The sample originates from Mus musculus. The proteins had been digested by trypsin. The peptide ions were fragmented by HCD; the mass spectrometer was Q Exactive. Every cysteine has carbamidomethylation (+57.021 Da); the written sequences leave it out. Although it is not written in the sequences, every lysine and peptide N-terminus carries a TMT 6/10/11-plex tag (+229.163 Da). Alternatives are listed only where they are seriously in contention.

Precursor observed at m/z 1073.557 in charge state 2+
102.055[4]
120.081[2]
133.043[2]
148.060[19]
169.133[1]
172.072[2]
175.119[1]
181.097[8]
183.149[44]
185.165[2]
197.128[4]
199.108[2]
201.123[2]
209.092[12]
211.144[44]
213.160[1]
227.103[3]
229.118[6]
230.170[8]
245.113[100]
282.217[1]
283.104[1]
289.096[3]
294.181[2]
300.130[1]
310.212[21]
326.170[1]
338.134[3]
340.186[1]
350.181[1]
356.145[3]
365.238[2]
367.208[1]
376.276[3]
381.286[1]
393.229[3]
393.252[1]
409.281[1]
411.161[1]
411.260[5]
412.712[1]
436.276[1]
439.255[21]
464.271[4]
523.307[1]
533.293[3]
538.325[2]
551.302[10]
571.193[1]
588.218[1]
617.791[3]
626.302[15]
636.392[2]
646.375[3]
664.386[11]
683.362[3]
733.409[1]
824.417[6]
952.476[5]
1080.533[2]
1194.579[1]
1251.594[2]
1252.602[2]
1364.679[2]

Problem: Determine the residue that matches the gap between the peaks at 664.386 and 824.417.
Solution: They sit 160.031 apart, and that matches cysteine (C) with carbamidomethylation (residue mass 160.031).

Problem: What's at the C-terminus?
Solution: Glutamate, i.e. E.

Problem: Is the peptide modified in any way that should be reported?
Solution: No reportable modification.

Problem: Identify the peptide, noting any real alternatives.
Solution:
#1 YASICQQNGIVPIVEPE (98%)

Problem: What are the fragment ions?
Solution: {"imm E": 102.06, "imm C(cam)": 133.04, "y1+": 148.06, "internal VP-CO": 169.13, "internal NG": 172.07, "internal PI-CO": 183.15, "internal IV-CO": 185.17, "internal VP": 197.13, "internal SI": 201.12, "internal PI": 211.14, "internal IV": 213.16, "y2-H2O+": 227.10, "internal VE": 229.12, "tag ion": 230.17, "y2+": 245.11, "internal CQ": 289.10, "internal QNG": 300.13, "internal IVP": 310.21, "internal VEP": 326.17, "y3-H2O+": 356.15, "a1+": 365.24, "b1+": 393.23, "internal VPIV": 409.28, "a2+": 436.28, "internal PIVE": 439.26, "b2+": 464.27, "a3+": 523.31, "b3-H2O+": 533.29, "b3+": 551.30, "a4+": 636.39, "b4-H2O+": 646.38, "b4+": 664.39, "y6+": 683.36, "b5+": 824.42, "b6+": 952.48, "b7+": 1080.53, "b8+": 1194.58, "b9+": 1251.59, "b9+ 13C": 1252.60, "b10+": 1364.68}

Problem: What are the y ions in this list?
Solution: y1, y2 and y6.

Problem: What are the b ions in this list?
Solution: b1, b2, b3, b4, b5, b6, b7, b8, b9 and b10.

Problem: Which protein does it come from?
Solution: Fructose-bisphosphate aldolase C (Aldoc, P05063), residues 174 to 190 (other genes whose proteins hold it: 4).

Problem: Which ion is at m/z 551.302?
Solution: At m/z 551.302: b3+, corresponding to the first 3 residues (YAS), charge 1+.